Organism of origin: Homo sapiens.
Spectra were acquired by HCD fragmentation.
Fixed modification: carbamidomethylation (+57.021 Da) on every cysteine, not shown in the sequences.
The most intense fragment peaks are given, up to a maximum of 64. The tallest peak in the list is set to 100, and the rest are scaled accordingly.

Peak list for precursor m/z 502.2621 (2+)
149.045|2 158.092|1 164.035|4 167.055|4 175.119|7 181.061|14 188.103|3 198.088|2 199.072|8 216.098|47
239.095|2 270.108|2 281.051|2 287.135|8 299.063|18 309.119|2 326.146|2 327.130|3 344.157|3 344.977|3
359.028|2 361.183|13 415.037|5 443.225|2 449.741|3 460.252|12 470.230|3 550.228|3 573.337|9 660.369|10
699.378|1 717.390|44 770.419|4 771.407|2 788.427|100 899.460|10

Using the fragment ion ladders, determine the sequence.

From precursor m/z 502.2621 and charge 2+, the neutral mass comes to 1002.510 Da.

y series, read from the C-terminus, beginning at water plus a proton (19.018):
y1 175.119: +156.101 = R
y? 361.183: +186.064 = a gap (could be W, or A + D, or E + G, in either order)
y? 460.252: +99.069 = V
y? 573.337: +113.085 = L/I
y? 660.369: +87.032 = S
y? 717.390: +57.021 = G
y? 788.427: +71.037 = A
MH+ exceeds the last y ion by 215.09, corresponding to a gap (could be N + T, or Q + S, in either order)

b series from the N-terminal end, starting value H+ (1.007):
b2 216.098: +215.091 = a gap (could be N + T, or Q + S, in either order)
b3 287.135: +71.037 = A
b4 344.157: +57.022 = G

Reading, N- to C-terminus: <gap 215.091>AGSLV<gap 186.064>R (unresolved stretches are given as masses). L stands for leucine or isoleucine, which have the same mass.

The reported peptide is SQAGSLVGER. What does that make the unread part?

215.091 = SQ (calculated 215.091)
186.064 = GE (calculated 186.064)
Calculated mass 1002.509 Da; observed 1002.510 Da.

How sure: very strong
Fragment matches:
m/z 158.092: y1-NH3
m/z 175.119: y1
m/z 188.103: a2
m/z 198.088: b2-H2O
m/z 199.072: b2-NH3
m/z 216.098: b2
m/z 270.108: b3-NH3
m/z 287.135: b3
m/z 326.146: b4-H2O
m/z 327.130: b4-NH3
m/z 344.157: b4
m/z 361.183: y3
m/z 443.225: y4-NH3
m/z 449.741: y9-H2O²⁺
m/z 460.252: y4
m/z 573.337: y5
m/z 660.369: y6
m/z 699.378: y7-H2O
m/z 717.390: y7
m/z 770.419: y8-H2O
m/z 771.407: y8-NH3
m/z 788.427: y8
m/z 899.460: y9-NH3